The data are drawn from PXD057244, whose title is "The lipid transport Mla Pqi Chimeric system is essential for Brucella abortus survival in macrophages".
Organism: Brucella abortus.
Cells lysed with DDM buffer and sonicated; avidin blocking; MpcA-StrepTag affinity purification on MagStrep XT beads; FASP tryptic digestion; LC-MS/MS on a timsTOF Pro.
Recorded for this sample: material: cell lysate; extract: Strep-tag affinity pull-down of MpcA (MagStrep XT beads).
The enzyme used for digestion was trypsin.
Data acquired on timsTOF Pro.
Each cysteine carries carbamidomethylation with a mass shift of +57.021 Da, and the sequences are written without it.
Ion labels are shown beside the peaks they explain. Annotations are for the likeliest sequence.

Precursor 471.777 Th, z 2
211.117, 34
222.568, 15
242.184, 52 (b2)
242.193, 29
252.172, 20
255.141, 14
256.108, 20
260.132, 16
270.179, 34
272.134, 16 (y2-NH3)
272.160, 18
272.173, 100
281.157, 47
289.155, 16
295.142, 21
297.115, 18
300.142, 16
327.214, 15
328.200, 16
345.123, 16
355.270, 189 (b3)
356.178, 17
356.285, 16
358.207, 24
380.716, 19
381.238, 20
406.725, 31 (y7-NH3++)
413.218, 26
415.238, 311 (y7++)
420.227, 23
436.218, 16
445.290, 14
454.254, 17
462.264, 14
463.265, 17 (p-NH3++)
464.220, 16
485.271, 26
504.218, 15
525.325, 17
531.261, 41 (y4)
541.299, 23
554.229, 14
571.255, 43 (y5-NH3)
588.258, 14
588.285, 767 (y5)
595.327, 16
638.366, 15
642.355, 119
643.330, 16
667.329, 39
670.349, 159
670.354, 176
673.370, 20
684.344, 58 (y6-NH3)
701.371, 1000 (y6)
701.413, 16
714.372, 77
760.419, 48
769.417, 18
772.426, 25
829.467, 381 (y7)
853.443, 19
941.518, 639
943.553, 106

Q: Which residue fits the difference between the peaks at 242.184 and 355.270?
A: The difference is 113.086, which corresponds to leucine or isoleucine (L/I), residue mass 113.084.

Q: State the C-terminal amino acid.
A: It is arginine (R).

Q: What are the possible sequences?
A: IKIGNQNR, almost certain, 99%